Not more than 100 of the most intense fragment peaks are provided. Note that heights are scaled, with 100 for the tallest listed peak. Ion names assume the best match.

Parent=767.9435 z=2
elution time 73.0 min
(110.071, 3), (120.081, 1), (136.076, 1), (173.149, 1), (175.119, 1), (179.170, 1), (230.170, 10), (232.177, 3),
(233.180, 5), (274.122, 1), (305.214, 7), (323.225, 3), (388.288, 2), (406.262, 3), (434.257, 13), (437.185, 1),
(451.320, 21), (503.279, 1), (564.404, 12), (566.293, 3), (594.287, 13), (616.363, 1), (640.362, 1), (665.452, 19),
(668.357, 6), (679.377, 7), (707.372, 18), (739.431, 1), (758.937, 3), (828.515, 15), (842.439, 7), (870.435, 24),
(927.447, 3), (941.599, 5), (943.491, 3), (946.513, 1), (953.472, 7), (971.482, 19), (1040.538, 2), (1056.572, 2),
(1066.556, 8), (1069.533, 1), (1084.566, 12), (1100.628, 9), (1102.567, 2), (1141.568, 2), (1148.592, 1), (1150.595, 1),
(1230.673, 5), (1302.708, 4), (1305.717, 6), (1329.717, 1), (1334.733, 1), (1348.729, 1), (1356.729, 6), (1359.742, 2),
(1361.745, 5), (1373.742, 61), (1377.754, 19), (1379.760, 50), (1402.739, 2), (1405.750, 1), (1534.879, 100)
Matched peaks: 451.32: y(1), 564.40: y(2), 665.45: y(3), 828.52: y(4), 941.60: y(5), 434.26: b(1), 594.29: b(2), 707.37: b(3), 870.44: b(4), 971.48: b(5), 1084.57: b(6), 953.47: b(5)-H2O, 1066.56: b(6)-H2O, 406.26: a(1), 566.29: a(2), 679.38: a(3), 842.44: a(4), 943.49: a(5), 1056.57: a(6), 758.94: p-H2O(2+), 1534.88: p, 437.19: int C(cam)LY, 136.08: imm(Y), 305.21: intact tag
Best candidate: (tmtpro)-EC(cam)LYTLK(tmtpro), 99%
Modifications: a TMTpro tag on the N-terminus, carbamidomethylation on C2 and a TMTpro tag on K7; Elemental formula: C57[13C]14H117N11[15N]4O19S; Calculated mass: 1533.8722 Da; Intensity explained: 59%; Protein match: MAP kinase-activating death domain protein (Madd, O08873); Neutral mass: 1533.872 Da; Residues the ladder does not order: none

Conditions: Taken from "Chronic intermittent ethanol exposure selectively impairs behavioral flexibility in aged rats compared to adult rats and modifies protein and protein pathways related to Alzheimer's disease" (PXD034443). Sampled organism(s): Rattus norvegicus. Sample details: material: hippocampus; time: young adult (8 weeks old at start); tmt mix: ethanol gavage and water gavage rats; fraction: 8. The proteins underwent trypsin digestion. Spectra were acquired on Q Exactive HF.